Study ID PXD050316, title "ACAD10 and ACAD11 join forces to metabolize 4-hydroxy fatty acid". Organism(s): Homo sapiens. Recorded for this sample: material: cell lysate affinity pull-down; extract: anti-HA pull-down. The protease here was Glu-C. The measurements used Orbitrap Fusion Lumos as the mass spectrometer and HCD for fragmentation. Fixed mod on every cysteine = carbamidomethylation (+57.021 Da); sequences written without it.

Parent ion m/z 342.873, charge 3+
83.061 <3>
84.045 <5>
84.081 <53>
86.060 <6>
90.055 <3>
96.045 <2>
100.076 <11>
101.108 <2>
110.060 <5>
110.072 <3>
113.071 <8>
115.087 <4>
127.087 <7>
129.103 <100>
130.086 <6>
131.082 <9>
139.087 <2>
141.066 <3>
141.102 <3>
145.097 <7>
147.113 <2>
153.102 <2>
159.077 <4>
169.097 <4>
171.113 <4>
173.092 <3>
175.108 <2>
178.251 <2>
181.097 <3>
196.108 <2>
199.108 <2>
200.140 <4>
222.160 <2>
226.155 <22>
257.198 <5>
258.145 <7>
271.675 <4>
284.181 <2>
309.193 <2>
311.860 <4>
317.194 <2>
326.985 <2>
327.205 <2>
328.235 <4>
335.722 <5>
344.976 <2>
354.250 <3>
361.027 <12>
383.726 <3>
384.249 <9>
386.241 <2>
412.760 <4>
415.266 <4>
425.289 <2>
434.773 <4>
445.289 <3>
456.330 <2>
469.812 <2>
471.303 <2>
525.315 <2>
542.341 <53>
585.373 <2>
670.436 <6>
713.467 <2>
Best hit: GTTPKPKRAA, secure
Modified residues: none | Bond coverage: 7 of 9 | Source protein: Large ribosomal subunit protein eL37 (RPL37, P61927) | Position in protein: 81-90 | Protein's organism: Homo sapiens | Neutral mass: 1025.597 Da
Peak assignments: K-NH3 immonium at 84.081; y1 at 90.055; K immonium at 101.108; a2 at 131.082; b2-H2O at 141.066; b2 at 159.077; y5^2 at 271.675; y3 at 317.194; y6-NH3^2 at 327.205; y6^2 at 335.722; int KPK at 354.250; y7^2 at 384.249; y8^2 at 434.773; y4 at 445.289; y5-NH3 at 525.315; y5 at 542.341; y6 at 670.436